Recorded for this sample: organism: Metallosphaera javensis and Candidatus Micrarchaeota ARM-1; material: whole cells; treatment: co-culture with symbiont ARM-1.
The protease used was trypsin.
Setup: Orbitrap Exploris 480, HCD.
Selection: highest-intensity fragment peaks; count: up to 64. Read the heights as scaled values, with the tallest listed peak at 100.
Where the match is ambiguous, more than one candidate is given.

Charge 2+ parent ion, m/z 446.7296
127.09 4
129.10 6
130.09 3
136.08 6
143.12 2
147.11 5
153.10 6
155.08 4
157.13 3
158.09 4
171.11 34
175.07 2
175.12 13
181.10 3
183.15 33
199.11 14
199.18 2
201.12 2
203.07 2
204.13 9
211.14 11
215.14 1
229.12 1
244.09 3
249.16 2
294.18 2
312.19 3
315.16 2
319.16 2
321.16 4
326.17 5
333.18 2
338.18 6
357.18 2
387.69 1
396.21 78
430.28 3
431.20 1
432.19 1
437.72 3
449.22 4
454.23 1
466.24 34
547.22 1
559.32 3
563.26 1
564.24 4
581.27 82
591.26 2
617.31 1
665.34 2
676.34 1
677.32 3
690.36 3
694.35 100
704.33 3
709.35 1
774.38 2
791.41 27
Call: TPLDQYR
Posterior probability: 99%
Formula: C39H61N11O13; Calculated mass: 891.4450 Da; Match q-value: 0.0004
Peak annotations: 136.08: Imm-Y | 158.09: y1-NH3 | 171.11: a2 | 175.12: y1 | 181.10: b2-H2O | 183.15: PL-CO internal | 199.11: b2 | 201.12: LD-CO internal | 211.14: PL internal | 229.12: LD internal | 244.09: DQ internal | 294.18: b3-H2O | 312.19: b3 | 321.16: y2-NH3 | 326.17: PLD internal | 338.18: y2 | 357.18: LDQ internal | 387.69: y6-NH3++ | 396.21: y6++ | 437.72: precursor-H2O++ | 449.22: y3-NH3 | 454.23: PLDQ internal | 466.24: y3 | 563.26: y4-H2O | 564.24: y4-NH3 | 581.27: y4 | 676.34: y5-H2O | 677.32: y5-NH3 | 694.35: y5 | 774.38: y6-NH3 | 791.41: y6